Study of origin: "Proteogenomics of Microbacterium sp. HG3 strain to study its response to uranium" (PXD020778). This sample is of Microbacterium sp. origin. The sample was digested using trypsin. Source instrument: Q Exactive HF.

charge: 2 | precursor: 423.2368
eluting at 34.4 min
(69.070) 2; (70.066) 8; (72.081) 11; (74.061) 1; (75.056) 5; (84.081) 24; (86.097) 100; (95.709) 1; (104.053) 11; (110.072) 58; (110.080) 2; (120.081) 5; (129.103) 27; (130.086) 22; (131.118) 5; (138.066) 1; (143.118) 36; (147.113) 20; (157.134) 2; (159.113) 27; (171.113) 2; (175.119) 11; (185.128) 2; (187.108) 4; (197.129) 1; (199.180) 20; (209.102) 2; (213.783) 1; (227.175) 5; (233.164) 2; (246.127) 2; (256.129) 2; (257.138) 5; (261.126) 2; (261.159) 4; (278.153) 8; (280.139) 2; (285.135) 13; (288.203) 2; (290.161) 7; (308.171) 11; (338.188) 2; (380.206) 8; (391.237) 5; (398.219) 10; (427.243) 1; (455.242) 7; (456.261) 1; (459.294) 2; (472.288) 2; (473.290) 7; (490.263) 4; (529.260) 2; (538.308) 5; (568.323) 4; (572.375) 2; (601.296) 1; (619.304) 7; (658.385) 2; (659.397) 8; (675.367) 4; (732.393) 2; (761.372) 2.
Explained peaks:
147.113,y1
278.153,y2
391.237,y3
538.308,y4
675.367,y5
338.188,y5²⁺
171.113,b2
308.171,b3
455.242,b4
568.323,b5
129.103,y1-H2O
130.086,y1-NH3
261.126,y2-NH3
290.161,b3-H2O
143.118,a2
427.243,a4
233.164,FL-CO internal
257.138,HF-CO internal
261.159,FL internal
285.135,HF internal
398.219,IHF internal
529.260,HFLM internal
84.081,immonium K-NH3
86.097,immonium L/I
104.053,immonium M
110.072,immonium H
120.081,immonium F
Call: GIHFLMK
Confidence: very likely, 90%
Mods: none
Formula: C40H64N10O8S
Precursor mass error: -4.6 ppm
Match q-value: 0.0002
Protein match: Dihydrolipoyl dehydrogenase (lpdA, A0ACD4B9U1)